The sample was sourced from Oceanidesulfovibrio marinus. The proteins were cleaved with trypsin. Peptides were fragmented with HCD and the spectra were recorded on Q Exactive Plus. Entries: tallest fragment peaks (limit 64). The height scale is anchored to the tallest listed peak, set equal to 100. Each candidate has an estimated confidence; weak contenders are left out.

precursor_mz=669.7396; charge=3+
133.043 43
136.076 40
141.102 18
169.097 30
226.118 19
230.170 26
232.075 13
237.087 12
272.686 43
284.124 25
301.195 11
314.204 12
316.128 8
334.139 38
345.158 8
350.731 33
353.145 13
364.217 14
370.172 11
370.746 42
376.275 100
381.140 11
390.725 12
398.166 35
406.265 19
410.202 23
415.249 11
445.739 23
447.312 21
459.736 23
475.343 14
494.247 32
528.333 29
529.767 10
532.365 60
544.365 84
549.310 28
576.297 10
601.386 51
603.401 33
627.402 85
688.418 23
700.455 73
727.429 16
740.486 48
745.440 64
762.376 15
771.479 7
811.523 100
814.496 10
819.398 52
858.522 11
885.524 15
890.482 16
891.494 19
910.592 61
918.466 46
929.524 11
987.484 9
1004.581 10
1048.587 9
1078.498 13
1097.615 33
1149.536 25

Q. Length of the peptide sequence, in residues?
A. 16 residues long.

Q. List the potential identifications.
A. (tmt)-NALVLAVPADNPAGVK(tmt)
ID confidence: 99%

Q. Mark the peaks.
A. int. PAG = 226.118 | tag ion = 230.170 | int. PAD = 284.124 | y5(2+) = 350.731 | y1 = 376.275 | int. PADN = 398.166 | b2 = 415.249 | y2 = 475.343 | b3 = 528.333 | y3 = 532.365 | y9(2+) = 549.310 | y4 = 603.401 | b4 = 627.402 | y5 = 700.455 | b5 = 740.486 | b6 = 811.523 | y6 = 814.496 | b7 = 910.592 | y7 = 929.524 | y9 = 1097.615

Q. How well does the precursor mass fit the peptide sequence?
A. Computed m/z 669.7383, giving +2.0 ppm error.

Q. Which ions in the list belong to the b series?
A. b2, b3, b4, b5, b6 and b7.

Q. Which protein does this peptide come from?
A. Molybdate ABC transporter substrate-binding protein (modA, A0A6P1ZHP4), residues 108 to 123.

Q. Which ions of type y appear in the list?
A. y1, y2, y3, y4, y5, y6, y7 and y9.